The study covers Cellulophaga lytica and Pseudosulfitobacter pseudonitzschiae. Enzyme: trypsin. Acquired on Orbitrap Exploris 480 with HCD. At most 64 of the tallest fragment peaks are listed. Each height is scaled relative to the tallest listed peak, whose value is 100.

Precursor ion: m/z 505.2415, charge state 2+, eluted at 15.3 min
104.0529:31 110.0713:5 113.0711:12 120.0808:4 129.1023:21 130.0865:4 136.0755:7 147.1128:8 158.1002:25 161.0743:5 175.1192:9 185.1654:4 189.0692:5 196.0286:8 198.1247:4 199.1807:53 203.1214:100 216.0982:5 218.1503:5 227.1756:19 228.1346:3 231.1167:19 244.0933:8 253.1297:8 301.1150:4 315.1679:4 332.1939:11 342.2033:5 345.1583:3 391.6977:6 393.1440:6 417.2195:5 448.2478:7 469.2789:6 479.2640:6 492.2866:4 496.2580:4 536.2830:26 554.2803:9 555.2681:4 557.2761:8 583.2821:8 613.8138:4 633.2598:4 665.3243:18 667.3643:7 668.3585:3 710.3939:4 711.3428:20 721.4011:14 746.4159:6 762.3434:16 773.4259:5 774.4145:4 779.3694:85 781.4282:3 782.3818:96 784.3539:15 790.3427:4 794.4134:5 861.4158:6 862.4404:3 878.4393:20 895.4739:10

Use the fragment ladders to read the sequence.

The precursor, m/z 505.2415 with charge state 2+, has neutral mass 1008.468 Da.

Start at 19.018 (water plus a proton) and follow the y series from the C-terminus:
y1 147.1128: +128.0950 = K
y2 218.1503: +71.0375 = A
y3 332.1939: +114.0436 = N
y4 479.2640: +147.0701 = F
y5 536.2830: +57.0190 = G
y6 665.3243: +129.0413 = E
y7 779.3694: +114.0451 = N
y8 878.4393: +99.0699 = V
Taking the last y ion from MH+ leaves 131.04 = M

The b series goes from the N-terminus, and its starting value is a proton (1.007):
b2 231.1167: +230.1094 = a gap consistent with E + T, or M + V
b3 345.1583: +114.0416 = N

The matched peptide reads MVNEGFNAK and has a calculated mass of 1008.470 Da.

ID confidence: 99%
Explained peaks: 104.05 imm. M, 120.08 imm. F, 129.10 y1-H2O, 130.09 y1-NH3, 147.11 y1, 203.12 a2, 216.10 int. NE-CO, 218.15 y2, 231.12 b2, 244.09 int. NE, 301.12 int. NEG, 315.17 y3-NH3, 332.19 y3, 345.16 b3, 479.26 y4, 536.28 y5, 665.32 y6, 762.34 y7-NH3, 779.37 y7, 861.42 y8-NH3, 878.44 y8